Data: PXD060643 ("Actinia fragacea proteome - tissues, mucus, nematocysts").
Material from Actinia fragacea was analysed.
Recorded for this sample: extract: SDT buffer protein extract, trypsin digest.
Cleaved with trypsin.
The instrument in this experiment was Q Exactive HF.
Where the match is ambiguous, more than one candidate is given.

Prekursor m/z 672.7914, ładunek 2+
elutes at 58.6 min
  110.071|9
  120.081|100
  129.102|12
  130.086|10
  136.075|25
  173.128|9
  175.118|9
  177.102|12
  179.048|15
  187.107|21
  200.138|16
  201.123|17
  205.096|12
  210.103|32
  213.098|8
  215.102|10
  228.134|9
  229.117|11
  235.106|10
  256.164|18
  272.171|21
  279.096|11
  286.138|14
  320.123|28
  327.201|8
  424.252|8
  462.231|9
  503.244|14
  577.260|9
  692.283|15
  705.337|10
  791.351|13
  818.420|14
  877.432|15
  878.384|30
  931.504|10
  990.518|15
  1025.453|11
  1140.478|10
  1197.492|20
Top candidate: FGDFSVDDWEK - 0.99
Molecular formula: C62H81N13O21 | Calculated monoisotopic mass: 1343.5670 Da | Error: +0.9 ppm | Matched intensity: 51% | Bond coverage: 8 of 10 | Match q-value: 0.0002 | Neutral mass: 1343.568 Da | Order taken from the database: W9-K11
Assignments: 120.081 = immonium F; 129.102 = y1-H2O; 130.086 = y1-NH3; 177.102 = a2; 187.107 = int. SV; 205.096 = b2; 215.102 = int. VD; 235.106 = int. FS; 320.123 = b3; 462.231 = y3; 577.260 = y4; 692.283 = y5; 791.351 = y6; 878.384 = y7; 1025.453 = y8; 1140.478 = y9; 1197.492 = y10